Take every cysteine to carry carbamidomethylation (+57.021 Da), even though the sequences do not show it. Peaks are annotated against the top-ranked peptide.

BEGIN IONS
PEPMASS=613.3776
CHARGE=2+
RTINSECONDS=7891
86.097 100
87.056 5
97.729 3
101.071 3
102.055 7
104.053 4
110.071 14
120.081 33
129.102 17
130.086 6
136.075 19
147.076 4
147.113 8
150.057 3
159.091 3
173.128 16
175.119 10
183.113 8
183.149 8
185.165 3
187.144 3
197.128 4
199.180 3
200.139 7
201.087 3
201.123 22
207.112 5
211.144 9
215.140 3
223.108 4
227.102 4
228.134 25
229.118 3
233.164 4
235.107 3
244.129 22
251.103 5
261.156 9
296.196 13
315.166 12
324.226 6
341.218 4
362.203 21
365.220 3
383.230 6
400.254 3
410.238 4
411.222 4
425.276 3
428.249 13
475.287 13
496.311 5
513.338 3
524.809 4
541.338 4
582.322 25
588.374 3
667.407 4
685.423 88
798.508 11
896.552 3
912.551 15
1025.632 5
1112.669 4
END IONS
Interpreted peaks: 147.113 -> y_1 | 261.156 -> y_3 | 362.203 -> y_4 | 475.287 -> y_5 | 588.374 -> y_6 | 685.423 -> y_7 | 798.508 -> y_8 | 912.551 -> y_9 | 1025.632 -> y_10 | 1112.669 -> y_11 | 201.123 -> b_2 | 428.249 -> b_4 | 541.338 -> b_5 | 129.102 -> y_1-H2O | 130.086 -> y_1-NH3 | 244.129 -> y_3-NH3 | 667.407 -> y_7-H2O | 183.113 -> b_2-H2O | 296.196 -> b_3-H2O | 410.238 -> b_4-H2O | 411.222 -> b_4-NH3 | 173.128 -> a_2 | 400.254 -> a_4 | 513.338 -> a_5 | 183.149 -> int. IP-CO | 187.144 -> int. IT-CO | 197.128 -> int. IT-H2O | 200.139 -> int. LN-CO | 211.144 -> int. IP | 215.140 -> int. IT | 228.134 -> int. LN | 315.166 -> int. SLN | 324.226 -> int. IPI | 341.218 -> int. LNI | 425.276 -> int. PIIT | 86.097 -> imm(L/I) | 87.056 -> imm(N)
Best candidate: LSLNIPIITGGK [0.99]
PTMs: none
Chemical formula: C56H100N14O16
Calculated monoisotopic mass: 1224.7442 Da
Error: -2.9 ppm
Intensity explained: 73%
Bond coverage: 10 of 11
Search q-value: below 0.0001
From protein: Ras-specific guanine nucleotide-releasing factor 1 (Rasgrf1, P27671)
Organism: Mus musculus
Order not fixed by the main ion series: none

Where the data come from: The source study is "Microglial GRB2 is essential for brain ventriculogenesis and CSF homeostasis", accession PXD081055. The sample was taken from Mus musculus. Whole brain lysed in RIPA, reduced, alkylated, chloroform/methanol precipitated, LysC/trypsin digested, C18 desalted; nanoLC (nanoACQUITY C18, 180 min gradient) on Q Exactive Plus, data-dependent top-20 HCD, label-free quantification. Experimental condition: material: whole brain; genotype: microglia-specific Grb2 knockout (Cx3cr1-Cre Grb2 fl/fl); health: hydrocephalus. Protease used: trypsin. Acquired on Q Exactive Plus with HCD.